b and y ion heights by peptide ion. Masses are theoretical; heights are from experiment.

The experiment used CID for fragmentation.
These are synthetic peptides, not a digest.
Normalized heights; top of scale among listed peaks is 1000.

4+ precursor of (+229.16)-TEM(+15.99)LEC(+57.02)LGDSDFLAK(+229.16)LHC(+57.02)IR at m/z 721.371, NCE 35
mz:331.218 ab:20 <b1>
mz:376.229 ab:90 <y7 3+>
mz:413.923 ab:10 <y8 3+>
mz:448.234 ab:40 <y3>
mz:460.260 ab:50 <b2>
mz:462.946 ab:80 <y9 3+>
mz:528.321 ab:50 <y6 2+>
mz:530.299 ab:70 <y11 3+>
mz:563.839 ab:100 <y7 2+>
mz:568.642 ab:20 <y12 3+>
mz:585.293 ab:60 <y4>
mz:587.649 ab:40 <y13 3+>
mz:607.296 ab:240 <b3>
mz:620.381 ab:80 <y8 2+>
mz:625.343 ab:90 <y14 3+>
mz:678.687 ab:150 <y15 3+>
mz:693.916 ab:150 <y9 2+>
mz:698.377 ab:70 <y5>
mz:751.429 ab:90 <y10 2+>
mz:759.396 ab:40 <y17 3+>
mz:794.945 ab:240 <y11 2+>
mz:808.408 ab:40 <y18 3+>
mz:812.417 ab:20 <b17 3+>
mz:849.423 ab:150 <b5>
mz:851.422 ab:40 <y19 3+>
mz:852.459 ab:200 <y12 2+>
mz:865.760 ab:30 <b18 3+>
mz:880.969 ab:1000 <y13 2+>
mz:903.455 ab:70 <b19 3+>
mz:937.511 ab:240 <y14 2+>
mz:1009.453 ab:170 <b6>
mz:1017.527 ab:280 <y15 2+>
mz:1082.048 ab:30 <y16 2+>
mz:1122.537 ab:30 <b7>
mz:1149.592 ab:10 <b16 2+>
mz:1294.586 ab:10 <b9>

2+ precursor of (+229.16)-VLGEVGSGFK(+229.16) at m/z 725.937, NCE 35
mz:329.239 ab:690 <b1>
mz:376.276 ab:340 <y1>
mz:412.247 ab:70 <y6 2+>
mz:442.323 ab:420 <b2>
mz:499.344 ab:200 <b3>
mz:523.344 ab:140 <y2>
mz:561.821 ab:20 <y9 2+>
mz:580.366 ab:310 <y3>
mz:628.387 ab:1000 <b4>
mz:667.398 ab:290 <y4>
mz:727.455 ab:40 <b5>
mz:784.477 ab:140 <b6>
mz:823.488 ab:390 <y6>
mz:871.509 ab:100 <b7>
mz:928.530 ab:60 <b8>
mz:952.530 ab:80 <y7>
mz:1009.552 ab:370 <y8>
mz:1075.599 ab:70 <b9>
mz:1122.636 ab:300 <y9>

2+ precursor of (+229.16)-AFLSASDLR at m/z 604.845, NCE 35
mz:175.119 ab:20 <y1>
mz:288.203 ab:700 <y2>
mz:301.207 ab:30 <b1>
mz:448.276 ab:40 <b2>
mz:561.299 ab:50 <y5>
mz:648.331 ab:50 <y6>
mz:719.429 ab:30 <b5>
mz:761.415 ab:20 <y7>
mz:806.461 ab:20 <b6>
mz:908.484 ab:30 <y8>
mz:921.488 ab:1000 <b7>
mz:1034.572 ab:20 <b8>

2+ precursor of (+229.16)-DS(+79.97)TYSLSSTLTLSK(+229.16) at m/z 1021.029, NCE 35
mz:345.197 ab:442 <b1>
mz:376.276 ab:628 <y1>
mz:463.308 ab:605 <y2>
mz:489.805 ab:116 <y7 2+>
mz:512.195 ab:163 <b2>
mz:533.321 ab:23 <y8 2+>
mz:576.392 ab:396 <y3>
mz:613.243 ab:93 <b3>
mz:633.379 ab:47 <y10 2+>
mz:677.440 ab:651 <y4>
mz:714.911 ab:93 <y11 2+>
mz:765.435 ab:163 <y12 2+>
mz:776.307 ab:233 <b4>
mz:790.524 ab:442 <y5>
mz:848.934 ab:140 <y13 2+>
mz:863.339 ab:163 <b5>
mz:891.571 ab:396 <y6>
mz:976.423 ab:233 <b6>
mz:978.603 ab:977 <y7>
mz:1063.455 ab:23 <b7>
mz:1065.635 ab:1000 <y8>
mz:1150.487 ab:23 <b8>
mz:1178.719 ab:558 <y9>
mz:1251.534 ab:23 <b9>
mz:1265.751 ab:605 <y10>
mz:1364.618 ab:47 <b10>
mz:1428.815 ab:302 <y11>
mz:1529.862 ab:558 <y12>
mz:1578.750 ab:23 <b12>
mz:1665.782 ab:93 <b13>
mz:1696.861 ab:233 <y13>

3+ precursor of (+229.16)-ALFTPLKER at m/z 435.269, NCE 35
mz:175.119 ab:370 <y1>
mz:216.632 ab:20 <y3 2+>
mz:273.174 ab:30 <y4 2+>
mz:301.207 ab:40 <b1>
mz:304.162 ab:110 <y2>
mz:321.700 ab:1000 <y5 2+>
mz:372.224 ab:190 <y6 2+>
mz:414.291 ab:340 <b2>
mz:445.758 ab:20 <y7 2+>
mz:500.823 ab:30 <b7 2+>
mz:502.300 ab:30 <y8 2+>
mz:545.341 ab:250 <y4>
mz:561.360 ab:670 <b3>
mz:565.345 ab:180 <b8 2+>
mz:642.393 ab:840 <y5>
mz:662.407 ab:550 <b4>
mz:743.441 ab:30 <y6>
mz:872.544 ab:30 <b6>

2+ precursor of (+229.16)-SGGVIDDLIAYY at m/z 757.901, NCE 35
mz:345.145 ab:278 <y2>
mz:416.182 ab:167 <y3>
mz:529.266 ab:56 <y4>
mz:530.314 ab:111 <b4>
mz:643.398 ab:111 <b5>
mz:873.452 ab:111 <b7>
mz:986.536 ab:278 <b8>
mz:1099.620 ab:611 <b9>
mz:1170.657 ab:1000 <b10>

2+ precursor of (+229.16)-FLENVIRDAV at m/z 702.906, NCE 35
mz:377.239 ab:130 <b1>
mz:460.251 ab:40 <y4>
mz:490.323 ab:100 <b2>
mz:551.335 ab:220 <b7 2+>
mz:573.336 ab:150 <y5>
mz:608.848 ab:1000 <b8 2+>
mz:619.365 ab:220 <b3>
mz:644.367 ab:280 <b9 2+>
mz:672.404 ab:40 <y6>
mz:733.408 ab:170 <b4>
mz:786.447 ab:210 <y7>
mz:832.477 ab:280 <b5>
mz:915.489 ab:110 <y8>
mz:945.561 ab:140 <b6>
mz:1028.573 ab:190 <y9>

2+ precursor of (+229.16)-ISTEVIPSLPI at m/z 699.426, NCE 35
mz:229.155 ab:270 <y2>
mz:342.239 ab:20 <y3>
mz:526.324 ab:720 <y5>
mz:639.408 ab:40 <y6>
mz:759.445 ab:60 <b5>
mz:872.529 ab:1000 <b6>
mz:1056.614 ab:20 <b8>
mz:1169.698 ab:780 <b9>

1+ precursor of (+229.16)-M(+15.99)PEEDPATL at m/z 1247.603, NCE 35
mz:377.206 ab:25 <b1>
mz:401.239 ab:12 <y4>
mz:603.301 ab:25 <b3>
mz:732.344 ab:74 <b4>
mz:847.370 ab:1000 <b5>
mz:871.404 ab:185 <y8>
mz:1015.460 ab:62 <b7>
mz:1116.508 ab:99 <b8>

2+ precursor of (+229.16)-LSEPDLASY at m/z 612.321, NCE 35
mz:182.081 ab:69 <y1>
mz:269.113 ab:517 <y2>
mz:340.150 ab:69 <y3>
mz:343.254 ab:69 <b1>
mz:559.329 ab:138 <b3>
mz:665.314 ab:103 <y6>
mz:771.409 ab:69 <b5>
mz:884.493 ab:276 <b6>
mz:955.530 ab:1000 <b7>
mz:1042.562 ab:172 <b8>